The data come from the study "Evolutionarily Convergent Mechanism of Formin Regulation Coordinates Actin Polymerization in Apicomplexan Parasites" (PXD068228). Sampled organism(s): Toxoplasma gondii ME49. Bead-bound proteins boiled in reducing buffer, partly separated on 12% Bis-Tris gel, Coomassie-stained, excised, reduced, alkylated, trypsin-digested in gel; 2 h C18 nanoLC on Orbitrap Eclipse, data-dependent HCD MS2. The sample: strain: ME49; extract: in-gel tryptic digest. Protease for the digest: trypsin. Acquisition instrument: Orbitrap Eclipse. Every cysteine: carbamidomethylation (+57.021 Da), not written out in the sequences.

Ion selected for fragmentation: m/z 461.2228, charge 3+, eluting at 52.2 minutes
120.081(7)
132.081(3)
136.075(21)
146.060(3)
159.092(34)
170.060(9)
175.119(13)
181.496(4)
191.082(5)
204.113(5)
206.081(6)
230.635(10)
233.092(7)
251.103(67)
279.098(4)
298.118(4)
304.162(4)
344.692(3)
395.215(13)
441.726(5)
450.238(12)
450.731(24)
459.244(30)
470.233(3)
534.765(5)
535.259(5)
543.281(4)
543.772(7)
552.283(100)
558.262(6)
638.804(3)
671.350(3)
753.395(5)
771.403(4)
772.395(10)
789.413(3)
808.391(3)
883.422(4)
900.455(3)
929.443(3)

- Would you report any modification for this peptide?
  No, none.

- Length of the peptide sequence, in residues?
  10 residues long.

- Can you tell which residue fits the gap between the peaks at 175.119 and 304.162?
  A residue mass of 129.043, that of glutamate (E), matches the observed gap of 129.043.

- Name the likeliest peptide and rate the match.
  DYWQTLDRER 0.99

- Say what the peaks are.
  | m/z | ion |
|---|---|
| 136.08 | Y immonium |
| 159.09 | W immonium |
| 175.12 | y1 |
| 230.64 | y3^2 |
| 251.10 | a2 |
| 279.10 | b2 |
| 304.16 | y2 |
| 344.69 | y5^2 |
| 395.22 | y6^2 |
| 450.24 | y7-H2O^2 |
| 450.73 | y7-NH3^2 |
| 459.24 | y7^2 |
| 543.28 | y8-H2O^2 |
| 543.77 | y8-NH3^2 |
| 552.28 | y8^2 |
| 558.26 | y4-NH3 |
| 671.35 | y5-NH3 |
| 772.40 | y6-NH3 |
| 900.46 | y7-NH3 |